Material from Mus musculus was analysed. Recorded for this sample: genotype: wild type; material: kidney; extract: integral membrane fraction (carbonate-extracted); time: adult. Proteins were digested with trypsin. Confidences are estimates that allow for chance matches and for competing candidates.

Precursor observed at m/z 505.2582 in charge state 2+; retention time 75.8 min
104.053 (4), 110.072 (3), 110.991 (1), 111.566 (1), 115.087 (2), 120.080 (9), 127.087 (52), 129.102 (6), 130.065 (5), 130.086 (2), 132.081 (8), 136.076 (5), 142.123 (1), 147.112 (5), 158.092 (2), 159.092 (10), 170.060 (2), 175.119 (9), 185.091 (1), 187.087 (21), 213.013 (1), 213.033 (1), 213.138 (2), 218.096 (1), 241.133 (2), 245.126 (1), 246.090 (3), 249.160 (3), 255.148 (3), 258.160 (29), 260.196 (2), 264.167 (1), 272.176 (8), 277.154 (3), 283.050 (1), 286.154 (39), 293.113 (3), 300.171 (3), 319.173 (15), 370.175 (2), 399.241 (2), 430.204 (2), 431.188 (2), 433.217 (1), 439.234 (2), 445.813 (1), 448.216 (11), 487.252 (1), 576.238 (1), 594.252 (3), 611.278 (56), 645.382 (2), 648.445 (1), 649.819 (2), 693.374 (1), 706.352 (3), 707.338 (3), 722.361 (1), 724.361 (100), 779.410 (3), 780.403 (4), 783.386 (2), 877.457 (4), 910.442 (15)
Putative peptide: VWLYEGSR
Conf.: very high, 99%
Alternative assignments: none close
Chemical formula: C47H68N12O13
Monoisotopic mass: 1008.5029 Da
Share of listed intensity explained: 66%
Bond coverage: 6 of 7
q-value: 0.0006
From protein: Carnitine O-palmitoyltransferase 1, muscle isoform (Cpt1b, Q924X2)
Protein's organism: Mus musculus
Precursor neutral mass: 1008.502 Da
Annotation:
- 175.119: y1
- 319.173: y3
- 448.216: y4
- 611.278: y5
- 724.361: y6
- 910.442: y7
- 286.154: b2
- 399.241: b3
- 158.092: y1-NH3
- 245.126: y2-NH3
- 430.204: y4-H2O
- 431.188: y4-NH3
- 594.252: y5-NH3
- 706.352: y6-H2O
- 707.338: y6-NH3
- 258.160: a2
- 249.160: int LY-CO
- 272.176: int WL-CO
- 277.154: int LY
- 293.113: int YE
- 300.171: int WL
- 136.076: Imm-Y
- 159.092: Imm-W